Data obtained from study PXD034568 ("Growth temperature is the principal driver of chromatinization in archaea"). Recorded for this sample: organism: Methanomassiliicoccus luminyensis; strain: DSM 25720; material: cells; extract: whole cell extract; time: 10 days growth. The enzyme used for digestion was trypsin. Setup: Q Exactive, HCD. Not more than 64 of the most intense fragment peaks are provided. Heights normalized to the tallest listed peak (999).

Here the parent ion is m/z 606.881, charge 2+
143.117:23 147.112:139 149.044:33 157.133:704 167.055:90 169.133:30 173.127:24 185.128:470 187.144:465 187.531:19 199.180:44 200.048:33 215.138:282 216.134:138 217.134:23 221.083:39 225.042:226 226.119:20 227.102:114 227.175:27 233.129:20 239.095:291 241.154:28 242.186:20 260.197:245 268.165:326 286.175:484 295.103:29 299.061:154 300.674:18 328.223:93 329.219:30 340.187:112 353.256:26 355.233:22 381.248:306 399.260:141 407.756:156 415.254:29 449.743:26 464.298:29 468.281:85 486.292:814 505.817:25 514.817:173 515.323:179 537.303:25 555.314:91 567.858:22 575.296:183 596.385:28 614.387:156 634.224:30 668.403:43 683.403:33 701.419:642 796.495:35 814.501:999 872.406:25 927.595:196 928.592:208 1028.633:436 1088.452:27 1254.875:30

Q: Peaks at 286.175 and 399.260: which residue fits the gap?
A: Subtraction gives 113.085, which matches the residue mass of leucine or isoleucine (L/I) (113.084).

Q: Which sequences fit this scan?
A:
  AITIISKPELK, 0.99

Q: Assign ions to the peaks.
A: [(814.501, "y7"), (486.292, "y4"), (157.133, "a2"), (701.419, "y6"), (286.175, "b3"), (185.128, "b2"), (187.144, "internal IT-28"), (1028.633, "y9"), (268.165, "b3-18"), (381.248, "b4-18"), (215.138, "internal IT"), (260.197, "y2"), (928.592, "y8 13C"), (927.595, "y8"), (515.323, "y9^2+ 13C"), (514.817, "y9^2+"), (614.387, "y5"), (407.756, "y7^2+"), (399.260, "b4"), (147.112, "y1"), (216.134, "internal SK"), (227.102, "internal PE"), (340.187, "internal PEL"), (328.223, "internal ITI"), (468.281, "y4-18"), (199.180, "internal II-28"), (796.495, "y7-18"), (683.403, "y6-18"), (329.219, "internal ISK"), (464.298, "y8^2+"), (415.254, "internal TIIS"), (227.175, "internal II"), (505.817, "y9-18^2+"), (355.233, "b7-18^2+"), (242.186, "y2-18")]

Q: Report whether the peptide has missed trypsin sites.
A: None present.